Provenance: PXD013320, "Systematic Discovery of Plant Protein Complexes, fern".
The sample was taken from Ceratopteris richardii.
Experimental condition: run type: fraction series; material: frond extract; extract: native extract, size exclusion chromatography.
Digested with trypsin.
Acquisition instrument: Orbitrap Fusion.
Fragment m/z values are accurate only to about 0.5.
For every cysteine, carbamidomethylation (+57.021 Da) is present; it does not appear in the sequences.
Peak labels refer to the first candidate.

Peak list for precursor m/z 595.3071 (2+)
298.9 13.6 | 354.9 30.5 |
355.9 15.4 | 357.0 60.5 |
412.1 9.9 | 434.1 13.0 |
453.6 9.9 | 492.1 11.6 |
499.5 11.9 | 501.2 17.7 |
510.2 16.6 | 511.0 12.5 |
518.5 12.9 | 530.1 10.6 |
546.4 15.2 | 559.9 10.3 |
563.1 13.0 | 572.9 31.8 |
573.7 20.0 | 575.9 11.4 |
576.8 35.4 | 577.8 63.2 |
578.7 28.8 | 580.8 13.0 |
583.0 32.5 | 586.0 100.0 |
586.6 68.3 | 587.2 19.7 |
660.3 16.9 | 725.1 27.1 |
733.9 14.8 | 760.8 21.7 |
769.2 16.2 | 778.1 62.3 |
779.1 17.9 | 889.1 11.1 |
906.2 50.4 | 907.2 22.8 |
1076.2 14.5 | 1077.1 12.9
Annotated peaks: y4 = 434.1, y5 = 563.1, y7 = 778.1, y8 = 906.2, y8^2 = 453.6, y9^2 = 510.2, y10 = 1076.2, b4 = 412.1, y8-NH3 = 889.1, parent-H2O^2 = 586.0, y7 M+1 = 779.1, y8 M+1 = 907.2
First choice: IGIQTNETGEK
Confidence in the match: 99%
PTMs: none; Theoretical neutral mass: 1188.5986 Da; Intensity explained: 34%; Bonds covered: 6 of 10; Protein's organism: Ceratopteris richardii; Order not shown by the fragments: T5-N6, T8-K11